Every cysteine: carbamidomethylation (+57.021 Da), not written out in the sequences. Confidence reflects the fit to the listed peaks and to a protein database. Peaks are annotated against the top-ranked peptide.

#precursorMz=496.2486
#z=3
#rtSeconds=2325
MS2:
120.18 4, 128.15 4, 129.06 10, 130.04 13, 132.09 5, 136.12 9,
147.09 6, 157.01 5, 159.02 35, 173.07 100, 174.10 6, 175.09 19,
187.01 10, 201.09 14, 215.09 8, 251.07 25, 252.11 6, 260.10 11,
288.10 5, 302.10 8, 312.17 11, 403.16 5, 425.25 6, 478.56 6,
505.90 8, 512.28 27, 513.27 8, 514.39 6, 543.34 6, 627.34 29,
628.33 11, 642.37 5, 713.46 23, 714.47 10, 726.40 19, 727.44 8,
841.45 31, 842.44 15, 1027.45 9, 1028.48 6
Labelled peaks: y1 +R at 175.09; y2 +H at 312.17; y3 +L at 425.25; y4 +S at 512.28; y5 +N(deam) at 627.34; y6 +V at 726.40; y7 +D at 841.45; y8 +W at 1027.45; b2 +SL at 201.09; b3 +T at 302.10; a2 at 173.07; W immonium at 159.02; y4 isotope at 513.27; y6 isotope at 727.44; y7 isotope at 842.44; y8 isotope at 1028.48
Peptide candidates: {"SLTGTWDVN(deam)SLHR": "very strong, 98%"}
Modified residues: deamidation on N9; Molecular formula: C64H99N19O22; Calculated mass: 1485.7212 Da; Error: +1.9 ppm; Bonds covered: 10 of 12; Measured neutral mass: 1485.724 Da; Order not fixed by the main ion series: S1-L2, G4-T5

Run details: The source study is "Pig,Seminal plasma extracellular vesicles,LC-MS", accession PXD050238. The material is from Sus scrofa domesticus. Recorded for this sample: strain: Yorkshire; material: seminal plasma extracellular vesicles; extract: ultracentrifugation-isolated vesicles, urea lysis, FASP trypsin digest. Cleaved with trypsin. Spectra were acquired by HCD fragmentation; the instrument was Orbitrap Fusion. Expect fragment mass errors of up to 0.5 m/z.